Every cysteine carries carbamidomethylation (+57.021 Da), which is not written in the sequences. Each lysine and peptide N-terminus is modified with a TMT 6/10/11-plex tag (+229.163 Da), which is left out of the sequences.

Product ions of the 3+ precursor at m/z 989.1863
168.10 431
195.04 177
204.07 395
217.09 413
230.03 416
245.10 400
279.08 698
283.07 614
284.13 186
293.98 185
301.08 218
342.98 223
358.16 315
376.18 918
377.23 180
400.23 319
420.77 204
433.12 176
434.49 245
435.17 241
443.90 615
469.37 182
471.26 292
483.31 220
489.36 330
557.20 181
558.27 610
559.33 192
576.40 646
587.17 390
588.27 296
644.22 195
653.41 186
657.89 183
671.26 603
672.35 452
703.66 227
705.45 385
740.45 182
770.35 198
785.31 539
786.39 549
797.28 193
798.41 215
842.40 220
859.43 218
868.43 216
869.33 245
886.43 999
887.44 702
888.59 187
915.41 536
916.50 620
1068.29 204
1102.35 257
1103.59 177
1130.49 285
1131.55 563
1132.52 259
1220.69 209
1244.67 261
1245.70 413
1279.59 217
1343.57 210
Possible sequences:
* AVASLNTPFIPANPNM[Oxidation]S[Phospho]PLESIK [0.98]
Elemental formula: C124[13C]8H216N29[15N]2O41PS
Error: -2.2 ppm
Observed mass: 2964.537 Da
What each peak is: 245.10 y2 2+; 301.08 b1; 358.16 y1-H2O; 376.18 y1; 377.23 y1 13C; 400.23 b2; 471.26 b3; 489.36 y2; 558.27 b4; 559.33 b4 13C; 576.40 y3; 653.41 b5-H2O; 671.26 b5 or b11 2+; 705.45 y4; 785.31 b6; 868.43 b7-H2O; 886.43 b7; 887.44 b7 13C; 915.41 y6; 1130.49 b9; 1131.55 y8-H3PO4 or b19 2+; 1245.70 y9-H3PO4; 1343.57 y9

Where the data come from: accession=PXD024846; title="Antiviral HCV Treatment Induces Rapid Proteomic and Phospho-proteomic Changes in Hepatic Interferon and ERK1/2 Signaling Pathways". Species: Homo sapiens. The measurements were made on Orbitrap Fusion. Fragments were measured at unit resolution, so match them within 0.5 m/z.